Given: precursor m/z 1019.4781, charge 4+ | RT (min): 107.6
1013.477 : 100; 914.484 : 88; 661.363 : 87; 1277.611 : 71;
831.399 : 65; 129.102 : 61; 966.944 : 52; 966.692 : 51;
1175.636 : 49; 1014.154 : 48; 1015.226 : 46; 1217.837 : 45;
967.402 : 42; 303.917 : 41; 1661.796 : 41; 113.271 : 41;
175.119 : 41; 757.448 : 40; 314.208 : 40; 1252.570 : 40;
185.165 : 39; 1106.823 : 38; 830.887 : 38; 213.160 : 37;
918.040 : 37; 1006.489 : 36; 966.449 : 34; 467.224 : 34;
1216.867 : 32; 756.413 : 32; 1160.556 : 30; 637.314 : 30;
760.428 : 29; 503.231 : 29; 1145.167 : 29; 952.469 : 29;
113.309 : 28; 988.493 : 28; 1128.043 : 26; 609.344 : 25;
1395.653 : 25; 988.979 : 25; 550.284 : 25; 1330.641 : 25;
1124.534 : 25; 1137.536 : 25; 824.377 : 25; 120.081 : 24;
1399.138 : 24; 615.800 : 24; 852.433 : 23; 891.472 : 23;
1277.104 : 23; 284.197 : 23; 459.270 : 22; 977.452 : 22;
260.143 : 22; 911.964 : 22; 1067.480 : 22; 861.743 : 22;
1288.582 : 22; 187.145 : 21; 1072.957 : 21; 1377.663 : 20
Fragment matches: 175.119 -> y1 +R, 467.224 -> y3 +YE, 824.377 -> y6 +ELD, 952.469 -> y7 +K, 550.284 -> y8²⁺ +F, 615.800 -> y9²⁺ +M, 1067.480 -> y16²⁺, 861.743 -> y21³⁺, 1106.823 -> y27³⁺, 1145.167 -> y28³⁺ +D, 1216.867 -> y30³⁺ +SK, 213.160 -> b2 +LV, 314.208 -> b3 +T, 757.448 -> b7, 1377.663 -> b12, 185.165 -> a2, 1015.226 -> parent-NH3⁴⁺, 284.197 -> internal ALV, 120.081 -> imm. F
Ranking:
1. LVTISKDPYEAC[Carbamidomethyl]DGAHALVIC[Carbamidomethyl]TEWDMFKELDYER: high, 90%
Modified residues: carbamidomethylation on C12 and carbamidomethylation on C21
Formula: C180H272N44O58S3
Bond coverage: 14 of 33
Protein match: UDP-glucose 6-dehydrogenase (Ugdh, O70475)
Protein positions: 394-427
Precursor neutral mass: 4073.883 Da

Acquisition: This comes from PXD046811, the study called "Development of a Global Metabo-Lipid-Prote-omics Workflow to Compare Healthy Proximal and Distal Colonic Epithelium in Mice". The sample is from Mus musculus. Proteolysis was carried out with trypsin. Data were collected with HCD fragmentation on Q Exactive HF-X.